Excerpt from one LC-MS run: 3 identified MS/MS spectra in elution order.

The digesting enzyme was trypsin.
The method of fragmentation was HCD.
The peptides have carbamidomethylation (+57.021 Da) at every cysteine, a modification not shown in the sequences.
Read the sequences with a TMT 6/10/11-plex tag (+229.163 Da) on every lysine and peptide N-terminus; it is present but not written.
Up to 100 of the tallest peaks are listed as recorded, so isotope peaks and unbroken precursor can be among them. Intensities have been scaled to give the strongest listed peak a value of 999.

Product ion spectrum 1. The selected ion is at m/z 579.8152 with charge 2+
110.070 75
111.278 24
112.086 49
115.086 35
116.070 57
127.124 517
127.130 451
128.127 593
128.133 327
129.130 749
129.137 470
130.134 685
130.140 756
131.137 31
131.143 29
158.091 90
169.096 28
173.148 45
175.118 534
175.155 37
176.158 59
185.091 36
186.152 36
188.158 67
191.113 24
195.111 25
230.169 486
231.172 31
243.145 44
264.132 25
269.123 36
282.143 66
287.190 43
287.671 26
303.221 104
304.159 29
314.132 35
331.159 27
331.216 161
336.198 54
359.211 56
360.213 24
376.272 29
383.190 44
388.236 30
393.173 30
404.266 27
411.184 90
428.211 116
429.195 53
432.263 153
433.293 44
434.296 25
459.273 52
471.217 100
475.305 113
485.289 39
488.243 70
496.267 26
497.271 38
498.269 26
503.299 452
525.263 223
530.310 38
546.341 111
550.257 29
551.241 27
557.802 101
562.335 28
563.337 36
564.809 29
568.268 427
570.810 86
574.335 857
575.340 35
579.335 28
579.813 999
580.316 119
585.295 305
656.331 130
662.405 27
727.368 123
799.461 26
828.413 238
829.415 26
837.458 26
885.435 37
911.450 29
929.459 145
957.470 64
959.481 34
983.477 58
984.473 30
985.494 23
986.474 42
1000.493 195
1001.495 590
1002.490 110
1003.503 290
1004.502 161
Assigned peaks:
ion	m/z
Imm-R-NH3	112.086
reporter ion	127.124
reporter ion	127.130
reporter ion	128.127
reporter ion	128.133
reporter ion	129.130
reporter ion	129.137
reporter ion	130.134
reporter ion	130.140
reporter ion	131.137
reporter ion	131.143
y1-NH3	158.091
internal-AP	169.096
y1	175.118
internal-PS	185.091
internal-PP	195.111
whole tag	230.169
whole tag 13C	231.172
internal-PPS-H2O	264.132
internal-PPS	282.143
a1	303.221
y2	304.159
internal-PSE	314.132
b1	331.216
a2	404.266
internal-PPSE	411.184
b2	432.263
y4-NH3	471.217
a3	475.305
b3-H2O	485.289
y4	488.243
b3	503.299
a4	546.341
y5-NH3	568.268
precursor-H2O++	570.810
b4	574.335
b4 13C	575.340
precursor++	579.813
precursor++ 13C	580.316
y5	585.295
y6	656.331
y7	727.368
y8	828.413
y8 13C	829.415
b7-H2O	837.458
Leading candidate: TTAAPPSER [0.99]
Modifications: only the fixed ones | Bond coverage: 7 of 8 | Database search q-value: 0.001

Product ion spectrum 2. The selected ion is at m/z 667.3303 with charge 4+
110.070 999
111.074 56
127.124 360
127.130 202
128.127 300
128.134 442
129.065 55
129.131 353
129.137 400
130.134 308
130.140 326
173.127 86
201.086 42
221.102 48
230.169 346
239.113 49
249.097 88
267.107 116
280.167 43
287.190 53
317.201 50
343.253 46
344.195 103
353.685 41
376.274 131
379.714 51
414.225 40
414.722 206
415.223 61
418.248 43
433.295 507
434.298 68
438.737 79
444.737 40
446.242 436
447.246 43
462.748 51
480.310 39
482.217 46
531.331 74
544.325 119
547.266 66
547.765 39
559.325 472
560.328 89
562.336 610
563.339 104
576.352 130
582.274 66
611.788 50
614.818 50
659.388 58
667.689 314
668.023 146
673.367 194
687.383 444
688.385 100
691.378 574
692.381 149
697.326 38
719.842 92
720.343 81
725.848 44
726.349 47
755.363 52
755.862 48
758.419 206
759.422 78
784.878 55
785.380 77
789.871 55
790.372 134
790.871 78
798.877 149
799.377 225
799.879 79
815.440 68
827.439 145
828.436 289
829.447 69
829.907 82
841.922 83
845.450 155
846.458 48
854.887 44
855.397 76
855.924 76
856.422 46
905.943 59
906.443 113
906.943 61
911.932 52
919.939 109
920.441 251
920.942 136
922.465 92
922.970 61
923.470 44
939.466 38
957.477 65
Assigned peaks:
ion	m/z
Imm-H	110.070
Imm-H 13C	111.074
reporter ion	127.124
reporter ion	127.130
reporter ion	128.127
reporter ion	128.134
reporter ion	129.131
reporter ion	129.137
reporter ion	130.134
reporter ion	130.140
internal-AE	201.086
whole tag	230.169
internal-EH-CO	239.113
internal-EH-H2O	249.097
internal-EH	267.107
b1	317.201
y1	376.274
y5++	414.722
y5++ 13C	415.223
a2	418.248
y2	433.295
y2 13C	434.298
b2	446.242
b2 13C	447.246
a3	531.331
y3-H2O	544.325
b3	559.325
b3 13C	560.328
y3	562.336
y3 13C	563.339
y9++	614.818
a4	659.388
y4-H2O	673.367
b4	687.383
b4 13C	688.385
y4	691.378
y4 13C	692.381
b5	758.419
b5 13C	759.422
y12++	790.372
y12++ 13C	790.871
b6-H2O	827.439
y5	828.436
y5 13C	829.447
b6	845.450
b6 13C	846.458
y13++	854.887
y6-H2O	939.466
y6	957.477
Leading candidate: SELQASLEEAEASLEHEEGK with a sodium ion in place of a proton (+21.982 Da) (unlocalised) [0.90]

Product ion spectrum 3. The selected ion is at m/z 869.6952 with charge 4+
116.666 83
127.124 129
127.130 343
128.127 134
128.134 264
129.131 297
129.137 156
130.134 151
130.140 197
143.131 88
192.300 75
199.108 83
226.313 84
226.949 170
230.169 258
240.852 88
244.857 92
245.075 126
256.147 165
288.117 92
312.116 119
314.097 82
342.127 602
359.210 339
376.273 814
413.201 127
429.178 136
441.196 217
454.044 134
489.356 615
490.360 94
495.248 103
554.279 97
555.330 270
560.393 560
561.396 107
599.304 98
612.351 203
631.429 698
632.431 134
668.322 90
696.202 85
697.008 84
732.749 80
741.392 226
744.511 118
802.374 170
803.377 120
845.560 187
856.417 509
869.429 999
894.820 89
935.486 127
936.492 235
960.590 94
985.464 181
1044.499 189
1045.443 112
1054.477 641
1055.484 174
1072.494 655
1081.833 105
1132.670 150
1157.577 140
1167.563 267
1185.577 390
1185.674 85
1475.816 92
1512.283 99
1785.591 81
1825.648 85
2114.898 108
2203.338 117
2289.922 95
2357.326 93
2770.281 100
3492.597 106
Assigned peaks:
ion	m/z
reporter ion	127.124
reporter ion	127.130
reporter ion	128.127
reporter ion	128.134
reporter ion	129.131
reporter ion	129.137
reporter ion	130.134
reporter ion	130.140
whole tag	230.169
internal-ED	245.075
internal-TAD	288.117
internal-PED	342.127
b1	359.210
y1	376.273
internal-PEDV	441.196
y2	489.356
y2 13C	490.360
internal-PEDVL	554.279
b3	555.330
y3	560.393
y3 13C	561.396
b4	612.351
y4	631.429
y4 13C	632.431
internal-PEDVLN	668.322
b5	741.392
y5	744.511
y6	845.560
b6	856.417
y7	960.590
b7	985.464
a8	1044.499
b8-H2O	1054.477
b8-H2O 13C	1055.484
b8	1072.494
y9	1132.670
a9	1157.577
b9-H2O	1167.563
b9	1185.577
y12	1475.816
Leading candidate: EPVGEDESIPEDVLNFDDLTADTLAALK picked at isotope +1 [0.98]
Modifications: only the fixed ones | Bond coverage: 17 of 27 | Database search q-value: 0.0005